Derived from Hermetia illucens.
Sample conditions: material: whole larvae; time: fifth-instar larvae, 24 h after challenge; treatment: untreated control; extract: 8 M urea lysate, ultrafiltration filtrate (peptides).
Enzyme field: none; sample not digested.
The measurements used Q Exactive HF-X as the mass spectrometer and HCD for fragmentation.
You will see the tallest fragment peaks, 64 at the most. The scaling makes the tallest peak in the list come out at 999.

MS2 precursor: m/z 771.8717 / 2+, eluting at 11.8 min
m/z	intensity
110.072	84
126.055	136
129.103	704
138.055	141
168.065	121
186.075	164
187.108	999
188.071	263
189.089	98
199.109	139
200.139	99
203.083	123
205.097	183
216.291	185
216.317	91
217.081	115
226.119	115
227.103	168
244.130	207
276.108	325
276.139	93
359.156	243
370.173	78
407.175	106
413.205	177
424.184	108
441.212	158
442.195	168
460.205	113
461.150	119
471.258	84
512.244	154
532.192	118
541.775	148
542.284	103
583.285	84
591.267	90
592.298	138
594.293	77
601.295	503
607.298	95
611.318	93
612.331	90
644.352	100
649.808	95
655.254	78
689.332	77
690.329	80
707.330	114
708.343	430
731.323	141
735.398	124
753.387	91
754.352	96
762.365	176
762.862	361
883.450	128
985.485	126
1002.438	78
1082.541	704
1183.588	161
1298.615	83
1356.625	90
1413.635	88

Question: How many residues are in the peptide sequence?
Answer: 15 residues in total.

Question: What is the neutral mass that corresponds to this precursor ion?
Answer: It is 1541.729 Da, since (m/z − 1.00728) × 2 gives that value.

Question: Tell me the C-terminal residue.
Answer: That is alanine (A).

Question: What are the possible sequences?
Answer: DTEDAKAAEAKPEPA (0.99)

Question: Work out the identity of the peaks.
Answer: 187.108 y2, 189.089 a2, 217.081 b2, 413.205 y4, 461.150 b4, 532.192 b5, 612.331 y6, 731.323 b7, 762.862 prec-H2O²⁺, 883.450 y9, 1002.438 b10, 1356.625 b13